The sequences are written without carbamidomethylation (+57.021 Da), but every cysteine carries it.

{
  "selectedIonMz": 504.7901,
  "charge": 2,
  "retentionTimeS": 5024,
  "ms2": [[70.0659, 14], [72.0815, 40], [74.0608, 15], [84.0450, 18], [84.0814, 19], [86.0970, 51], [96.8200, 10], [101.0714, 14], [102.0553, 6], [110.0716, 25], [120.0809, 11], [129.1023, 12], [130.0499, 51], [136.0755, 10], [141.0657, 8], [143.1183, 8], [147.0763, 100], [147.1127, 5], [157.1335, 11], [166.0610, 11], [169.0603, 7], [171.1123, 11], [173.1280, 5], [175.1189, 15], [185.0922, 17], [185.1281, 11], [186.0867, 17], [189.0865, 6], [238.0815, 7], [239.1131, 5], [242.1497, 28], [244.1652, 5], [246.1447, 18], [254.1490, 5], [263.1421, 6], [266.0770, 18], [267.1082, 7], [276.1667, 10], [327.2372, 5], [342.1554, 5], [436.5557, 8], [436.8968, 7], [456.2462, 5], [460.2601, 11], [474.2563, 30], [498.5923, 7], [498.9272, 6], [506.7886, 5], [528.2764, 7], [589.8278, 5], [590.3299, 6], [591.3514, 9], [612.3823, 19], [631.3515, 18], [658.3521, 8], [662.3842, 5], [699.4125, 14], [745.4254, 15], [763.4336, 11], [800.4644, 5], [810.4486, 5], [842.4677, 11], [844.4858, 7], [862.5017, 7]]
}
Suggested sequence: KLSYVATVQ
Confidence in the match: 0.98
Other possibilities: none
Mods: none
Share of listed intensity explained: 44%
Cleavage: one end was not made by the enzyme
Order taken from the database: K1-V5
Marked peaks: Imm-V at 72.0815; Imm-T at 74.0608; Imm-Q-NH3 at 84.0450; Imm-K-NH3 at 84.0814; Imm-L/I at 86.0970; Imm-Q at 101.0714; y1-NH3 at 130.0499; Imm-Y at 136.0755; y1 at 147.0763; y2 at 246.1447; b5 at 591.3514; b6 at 662.3842; b7-H2O at 745.4254; b7 at 763.4336; b8-H2O at 844.4858; b8 at 862.5017

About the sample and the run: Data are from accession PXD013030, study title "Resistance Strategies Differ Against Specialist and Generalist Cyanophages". Sample conditions: organism: Synechococcus; treatment: uninfected. Digestion enzyme: trypsin. Measured on Q Exactive (HCD).